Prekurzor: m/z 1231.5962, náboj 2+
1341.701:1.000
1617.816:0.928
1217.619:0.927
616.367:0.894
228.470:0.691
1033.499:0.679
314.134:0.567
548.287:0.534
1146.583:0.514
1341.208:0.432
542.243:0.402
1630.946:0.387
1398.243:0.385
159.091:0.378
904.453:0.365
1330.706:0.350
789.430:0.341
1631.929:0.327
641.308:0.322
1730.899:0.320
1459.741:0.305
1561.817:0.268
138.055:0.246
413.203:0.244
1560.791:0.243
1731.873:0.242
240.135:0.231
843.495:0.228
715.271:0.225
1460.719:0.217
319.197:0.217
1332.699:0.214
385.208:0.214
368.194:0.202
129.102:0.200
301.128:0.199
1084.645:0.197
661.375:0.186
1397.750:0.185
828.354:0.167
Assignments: 129.102 is y1-18 | 159.091 is imm W | 301.128 is b2 | 548.287 is y5 | 661.375 is y6 | 715.271 is b6-17 | 789.430 is y7 | 828.354 is b7-17 | 904.453 is y8 | 1033.499 is y9 | 1146.583 is y10 | 1217.619 is y11 | 1330.706 is y12 | 1459.741 is y13 | 1560.791 is y14 | 1617.816 is y15 | 1730.899 is y16
Putative peptide: WNTDNTLGTEIAIEDQICQGLK 0.99
Mods: none | Share of listed intensity explained: 45% | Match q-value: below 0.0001 | From protein: Non-selective voltage-gated ion channel VDAC2 (VDAC2, P45880) | Location: 86-107

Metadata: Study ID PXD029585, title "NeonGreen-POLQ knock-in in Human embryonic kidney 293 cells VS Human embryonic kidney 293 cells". The sample originates from Homo sapiens. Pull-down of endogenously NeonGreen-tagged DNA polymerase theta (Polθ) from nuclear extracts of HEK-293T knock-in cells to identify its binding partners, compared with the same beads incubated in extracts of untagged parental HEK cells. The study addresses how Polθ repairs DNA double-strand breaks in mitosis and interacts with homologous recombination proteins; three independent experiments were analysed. Experimental condition: strain: HEK-293T; material: nuclear extract; extract: mNeonGreen-Trap immunoprecipitation. Protease for the digest: trypsin. Tandem mass spectra were obtained on Orbitrap Exploris 480 by means of HCD fragmentation.